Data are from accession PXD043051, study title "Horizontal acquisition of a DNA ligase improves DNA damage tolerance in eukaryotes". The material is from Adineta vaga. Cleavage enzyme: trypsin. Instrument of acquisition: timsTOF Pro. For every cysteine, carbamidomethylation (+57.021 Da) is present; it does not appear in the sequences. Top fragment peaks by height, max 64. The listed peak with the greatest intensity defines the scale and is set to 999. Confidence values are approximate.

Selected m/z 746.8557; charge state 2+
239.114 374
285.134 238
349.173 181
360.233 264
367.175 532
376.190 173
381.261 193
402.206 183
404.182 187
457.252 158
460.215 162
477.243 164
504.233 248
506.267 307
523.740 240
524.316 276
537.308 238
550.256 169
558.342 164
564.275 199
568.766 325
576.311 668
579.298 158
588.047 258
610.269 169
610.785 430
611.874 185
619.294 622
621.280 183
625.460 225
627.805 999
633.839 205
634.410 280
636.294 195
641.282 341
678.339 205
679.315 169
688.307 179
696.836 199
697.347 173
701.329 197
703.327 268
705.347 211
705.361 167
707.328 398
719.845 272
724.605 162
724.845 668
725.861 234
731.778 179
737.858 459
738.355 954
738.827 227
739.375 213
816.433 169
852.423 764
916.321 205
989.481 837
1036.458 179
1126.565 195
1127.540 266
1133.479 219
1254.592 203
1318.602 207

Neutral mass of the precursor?
A neutral mass of 1491.697 Da follows from (m/z − 1.00728) × 2.

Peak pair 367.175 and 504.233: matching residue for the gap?
Difference 137.058, in line with histidine (H) (residue mass 137.059).

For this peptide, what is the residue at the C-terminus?
Arginine, R.

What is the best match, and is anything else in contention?
THQHHFETDGKR
How sure: very strong
Alternative assignments: none

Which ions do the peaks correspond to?
ion	m/z
b2	239.11
internal HF	285.13
y3	360.23
b3	367.18
y4-H2O	457.25
b4	504.23
internal QHHF	550.26
y5	576.31
y10-NH3++	619.29
y10++	627.81
b5	641.28
y6	705.35
precursor-H2O++	737.86
precursor-NH3++	738.36
y7	852.42
y8	989.48
b9	1133.48
y10	1254.59
b11	1318.60